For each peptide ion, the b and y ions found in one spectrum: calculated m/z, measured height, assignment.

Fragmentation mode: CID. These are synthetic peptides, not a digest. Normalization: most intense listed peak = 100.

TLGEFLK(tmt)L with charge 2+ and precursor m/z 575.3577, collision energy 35
215.14 7 b(2)
272.16 2 b(3)
375.26 3 y(4)^2
401.20 13 b(4)
439.78 1 y(5)^2
468.29 10 y(6)^2
489.36 48 y(2)
509.81 100 b(7)^2
524.83 3 y(7)^2
548.27 12 b(5)
602.44 29 y(3)
661.36 15 b(6)
749.51 30 y(4)
878.55 3 y(5)
935.58 24 y(6)

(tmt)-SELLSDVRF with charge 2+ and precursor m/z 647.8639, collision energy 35
421.26 86 y(3)
446.24 5 b(2)
559.33 5 b(3)
565.32 15 b(8)^2
623.31 1 y(5)
672.41 5 b(4)
736.40 1 y(6)
759.45 2 b(5)
849.48 3 y(7)
874.47 100 b(6)
973.54 3 b(7)
978.53 1 y(8)

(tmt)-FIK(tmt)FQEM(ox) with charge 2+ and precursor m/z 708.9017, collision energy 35
295.10 1 y(2)
377.24 18 b(1)
423.15 2 y(3)
490.32 16 b(2)
497.83 15 b(4)^2
520.79 2 y(6)^2
561.86 37 b(5)^2
570.22 6 y(4)
626.38 100 b(6)^2
847.58 13 b(3)
927.48 14 y(5)
994.65 8 b(4)
1040.56 14 y(6)
1122.71 6 b(5)
1251.75 3 b(6)

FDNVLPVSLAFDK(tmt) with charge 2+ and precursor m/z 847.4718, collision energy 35
376.28 16 y(1)
377.15 8 b(3)
476.21 11 b(4)
491.30 7 y(2)
553.33 5 y(8)^2
589.30 49 b(5)
609.87 6 y(9)^2
638.37 31 y(3)
659.40 2 y(10)^2
686.35 4 b(6)
709.41 18 y(4)
716.42 8 y(11)^2
773.94 4 y(12)^2
785.42 8 b(7)
822.49 7 y(5)
872.45 3 b(8)
909.52 14 y(6)
985.54 5 b(9)
1008.59 3 y(7)
1056.57 7 b(10)
1105.65 100 y(8)
1203.64 3 b(11)
1218.73 15 y(9)
1317.80 2 y(10)
1318.67 6 b(12)

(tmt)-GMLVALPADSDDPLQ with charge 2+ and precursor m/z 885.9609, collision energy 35
357.21 3 y(3)
418.23 1 b(2)
472.24 1 y(4)
531.32 4 b(3)
630.38 12 b(4)
674.30 3 y(6)
701.42 14 b(5)
789.33 5 y(7)
814.51 100 b(6)
957.42 70 y(9)
982.60 7 b(8)
1070.50 9 y(10)
1097.62 4 b(9)
1141.54 9 y(11)
1184.65 2 b(10)
1240.61 2 y(12)
1299.68 2 b(11)
1414.71 11 b(12)
1624.85 2 b(14)

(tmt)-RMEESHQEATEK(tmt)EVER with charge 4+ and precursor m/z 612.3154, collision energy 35
175.12 4 y(1)
193.64 2 b(1)^2
304.16 2 y(2)
323.68 11 b(3)^2
340.20 1 y(6)^3
376.52 3 b(7)^3
386.27 3 b(1)
388.20 21 b(4)^2
397.56 1 y(8)^3
403.23 17 y(3)
419.53 5 b(8)^3
431.72 12 b(5)^2
443.21 5 b(9)^3
445.27 25 y(5)^2
476.90 1 b(10)^3
483.26 3 y(10)^3
500.25 39 b(6)^2
509.79 6 y(6)^2
517.31 5 b(2)
519.91 1 b(11)^3
528.94 15 y(11)^3
532.27 7 y(4)
557.95 30 y(12)^3
560.31 14 y(7)^2
564.28 30 b(7)^2
595.83 54 y(8)^2
600.97 9 y(13)^3
628.80 37 b(8)^2
639.00 18 b(12)^3
646.35 5 b(3)
660.35 57 y(9)^2
664.32 10 b(9)^2
682.01 65 b(13)^3
687.66 2 y(15)^3
714.84 30 b(10)^2
724.38 59 y(10)^2
758.05 100 b(15)^3
775.40 18 b(4)
779.36 7 b(11)^2
792.91 7 y(11)^2
836.43 10 y(12)^2
862.43 4 b(5)
889.53 1 y(5)
900.95 11 y(13)^2
957.99 1 b(12)^2
965.47 2 y(14)^2
999.49 6 b(6)
1018.57 2 y(6)
1022.51 1 b(13)^2
1127.55 1 b(7)

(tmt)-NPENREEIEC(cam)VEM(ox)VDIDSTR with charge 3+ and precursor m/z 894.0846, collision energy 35
363.20 17 y(3)
549.77 11 b(7)^2
570.31 11 b(3)
591.31 33 y(5)
670.84 17 b(9)^2
706.34 11 y(6)
750.85 11 b(10)^2
800.39 17 b(11)^2
805.41 6 y(7)
840.45 100 b(5)
856.38 6 y(14)^2
864.91 17 b(12)^2
952.44 6 y(8)
987.96 11 b(14)^2
1045.47 22 b(15)^2
1055.97 22 y(17)^2
1081.48 6 y(9)
1102.01 11 b(16)^2
1159.53 44 b(17)^2
1169.02 11 y(19)^2
1253.57 11 b(19)^2
1340.66 6 b(9)